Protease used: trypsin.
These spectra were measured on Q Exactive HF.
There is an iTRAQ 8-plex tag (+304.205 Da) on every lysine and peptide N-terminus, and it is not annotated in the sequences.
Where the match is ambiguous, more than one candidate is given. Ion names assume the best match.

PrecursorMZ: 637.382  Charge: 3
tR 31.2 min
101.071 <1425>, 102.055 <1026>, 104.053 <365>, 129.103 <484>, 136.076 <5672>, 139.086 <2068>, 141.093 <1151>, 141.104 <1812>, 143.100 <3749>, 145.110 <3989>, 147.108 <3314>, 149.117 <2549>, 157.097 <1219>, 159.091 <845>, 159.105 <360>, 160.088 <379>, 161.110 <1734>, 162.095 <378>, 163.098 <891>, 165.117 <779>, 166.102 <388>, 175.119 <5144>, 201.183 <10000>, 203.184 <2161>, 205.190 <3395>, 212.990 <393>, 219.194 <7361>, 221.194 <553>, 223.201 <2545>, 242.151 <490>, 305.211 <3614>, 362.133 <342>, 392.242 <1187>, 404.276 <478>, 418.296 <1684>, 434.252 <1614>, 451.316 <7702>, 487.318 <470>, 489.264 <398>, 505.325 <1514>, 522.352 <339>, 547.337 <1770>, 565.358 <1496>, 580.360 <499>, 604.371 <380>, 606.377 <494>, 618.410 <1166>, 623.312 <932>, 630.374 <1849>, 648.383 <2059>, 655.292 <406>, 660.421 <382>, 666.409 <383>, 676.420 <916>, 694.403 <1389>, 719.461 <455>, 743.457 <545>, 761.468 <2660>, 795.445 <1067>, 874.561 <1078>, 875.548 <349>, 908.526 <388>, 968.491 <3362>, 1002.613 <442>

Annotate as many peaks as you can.
451.316 y1, 580.360 y2, 694.403 y3, 795.445 y4, 908.526 y5, 434.252 b1, 547.337 b2, 648.383 b3, 761.468 b4, 874.561 b5, 1002.613 b6, 630.374 b3-H2O, 743.457 b4-H2O, 101.071 Q immonium, 102.055 E immonium, 305.211 whole tag

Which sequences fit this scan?
EITLLQLTNEK
How sure: 0.99

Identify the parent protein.
TBC1 domain family member 24 (A0A3Q1FGR4), residues 307 to 317.

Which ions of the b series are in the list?
b1, b2, b3, b4, b5 and b6.